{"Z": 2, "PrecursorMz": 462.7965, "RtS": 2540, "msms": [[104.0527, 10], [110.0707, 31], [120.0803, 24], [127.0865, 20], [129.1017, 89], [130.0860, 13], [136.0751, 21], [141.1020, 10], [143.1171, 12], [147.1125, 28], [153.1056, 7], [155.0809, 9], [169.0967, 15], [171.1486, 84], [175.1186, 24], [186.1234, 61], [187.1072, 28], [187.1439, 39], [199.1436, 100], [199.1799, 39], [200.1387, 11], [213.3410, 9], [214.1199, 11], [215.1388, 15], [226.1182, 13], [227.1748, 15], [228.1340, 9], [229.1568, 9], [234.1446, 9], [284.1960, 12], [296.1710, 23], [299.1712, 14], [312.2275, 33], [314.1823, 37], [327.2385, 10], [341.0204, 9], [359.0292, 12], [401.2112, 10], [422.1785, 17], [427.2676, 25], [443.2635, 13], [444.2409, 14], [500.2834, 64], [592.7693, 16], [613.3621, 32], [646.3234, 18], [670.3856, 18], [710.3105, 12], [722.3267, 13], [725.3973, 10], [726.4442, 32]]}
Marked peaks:
ion	m/z
y2 +PA	187.1072
y5 +AGK	443.2635
y6 +G	500.2834
y7 +I	613.3621
y8 +I	726.4442
b2 +VV	199.1436
b3 +I	312.2275
y2-H2O	169.0967
a2	171.1486
int(IIG)	284.1960
int(IGAG)	299.1712
int(GAGK)	314.1823
Shortlist:
  VVIIGAGKPA - 99%
Theoretical neutral mass: 923.5804 Da; Precursor error: -2.1 ppm; Cleavages seen: 5 of 9; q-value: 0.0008; Protein: Neutral alpha-glucosidase AB (GANAB, Q14697); Taxon: Homo sapiens; Termini: one end was not made by the enzyme; Residues the ladder does not order: A6-K8, P9-A10

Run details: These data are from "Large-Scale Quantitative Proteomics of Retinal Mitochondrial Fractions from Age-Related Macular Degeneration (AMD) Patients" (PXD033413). The material is from Homo sapiens. Recorded for this sample: material: retinal pigment epithelium, organelle-enriched fraction; clinical group: early AMD (Minnesota Grading System stage 2). For digestion, trypsin was used. The mass spectrometer used for acquisition was Orbitrap Fusion Lumos.